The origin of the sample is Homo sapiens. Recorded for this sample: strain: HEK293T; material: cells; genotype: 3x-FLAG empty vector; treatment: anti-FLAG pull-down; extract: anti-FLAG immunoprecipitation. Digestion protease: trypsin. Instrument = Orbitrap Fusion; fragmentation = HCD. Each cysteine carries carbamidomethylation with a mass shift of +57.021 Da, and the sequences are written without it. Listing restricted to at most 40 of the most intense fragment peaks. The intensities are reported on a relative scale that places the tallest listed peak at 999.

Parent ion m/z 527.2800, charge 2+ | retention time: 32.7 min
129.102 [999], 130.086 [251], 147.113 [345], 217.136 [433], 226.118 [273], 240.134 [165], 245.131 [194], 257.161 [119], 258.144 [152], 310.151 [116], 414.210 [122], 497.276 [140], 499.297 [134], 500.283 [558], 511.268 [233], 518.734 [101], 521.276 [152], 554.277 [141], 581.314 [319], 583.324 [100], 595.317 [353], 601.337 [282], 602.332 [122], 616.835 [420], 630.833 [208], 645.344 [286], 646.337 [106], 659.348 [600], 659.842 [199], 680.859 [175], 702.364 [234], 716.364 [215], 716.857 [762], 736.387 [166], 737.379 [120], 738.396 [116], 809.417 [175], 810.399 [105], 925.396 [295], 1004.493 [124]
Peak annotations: {"y1-H2O": 129.10, "y1-NH3": 130.09, "y1": 147.11, "a2": 217.14, "b2": 245.13, "y2-H2O": 257.16, "y2-NH3": 258.14, "int(AHT)": 310.15, "y4": 500.28, "b5": 554.28, "y5-H2O": 583.32, "y5": 601.34, "y6": 738.40, "y7": 809.42}
Call: MLAHTPQQK - 0.99
Modified residues: none
Calculated monoisotopic mass: 1052.5437 Da
Mass error: +1.7 ppm
Share of listed intensity explained: 39%
Bond coverage: 5 of 8
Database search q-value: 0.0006
Source protein: CCR4-NOT transcription complex subunit 1 (CNOT1, A5YKK6)
Position in protein: 2051-2059